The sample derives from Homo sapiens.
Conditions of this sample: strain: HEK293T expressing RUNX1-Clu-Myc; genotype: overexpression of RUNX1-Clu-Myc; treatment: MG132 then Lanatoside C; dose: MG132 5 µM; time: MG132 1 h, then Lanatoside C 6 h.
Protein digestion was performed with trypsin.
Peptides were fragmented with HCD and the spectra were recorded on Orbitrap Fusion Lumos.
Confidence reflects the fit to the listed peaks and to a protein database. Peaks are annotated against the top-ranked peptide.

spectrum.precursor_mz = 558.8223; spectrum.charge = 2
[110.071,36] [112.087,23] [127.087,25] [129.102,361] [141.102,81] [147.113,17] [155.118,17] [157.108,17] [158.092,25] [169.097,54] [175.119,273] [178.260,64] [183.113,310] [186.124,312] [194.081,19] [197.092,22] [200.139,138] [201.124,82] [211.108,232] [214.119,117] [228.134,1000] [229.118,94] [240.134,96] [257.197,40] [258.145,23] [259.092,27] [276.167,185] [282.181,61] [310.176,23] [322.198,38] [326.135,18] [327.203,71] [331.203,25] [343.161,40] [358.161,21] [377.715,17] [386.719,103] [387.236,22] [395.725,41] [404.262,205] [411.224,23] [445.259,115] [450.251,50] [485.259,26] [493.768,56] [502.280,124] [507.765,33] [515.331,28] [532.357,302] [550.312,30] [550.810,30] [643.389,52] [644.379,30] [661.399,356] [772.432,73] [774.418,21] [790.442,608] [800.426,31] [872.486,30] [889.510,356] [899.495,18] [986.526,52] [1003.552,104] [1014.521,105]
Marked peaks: y1 = 175.119; y2 = 276.167; y3 = 404.262; y4 = 532.357; y5 = 661.399; y5 2+ = 331.203; y6 = 790.442; y6 2+ = 395.725; y7 = 889.510; y7 2+ = 445.259; y8 = 1003.552; y8 2+ = 502.280; b2 = 228.134; b3 = 327.203; y1-H2O = 157.108; y1-NH3 = 158.092; y3-NH3 = 387.236; y4-NH3 = 515.331; y5-H2O = 643.389; y5-NH3 = 644.379; y5-H2O 2+ = 322.198; y6-H2O = 772.432; y6-H2O 2+ = 386.719; y7-NH3 = 872.486; y8-NH3 = 986.526; y8-NH3 2+ = 493.768; b2-NH3 = 211.108; b3-NH3 = 310.176; a2 = 200.139; precursor-NH3 2+ = 550.312; int. NV-CO = 186.124; int. VE-CO = 201.124; int. NV = 214.119; int. VE = 229.118; int. EK-H2O = 240.134; int. KK = 257.197; int. EK = 258.145; int. EE = 259.092; int. NVE = 343.161; int. VEE = 358.161; imm. R-NH3 = 112.087; precursor-NH3 2+ isotope = 550.810
Possible peptides:
1) LNVEEKKTR	0.99
Mods: none
Precursor error: +0.2 ppm
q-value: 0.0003
Precursor neutral mass: 1115.630 Da
Residues the ladder does not order: none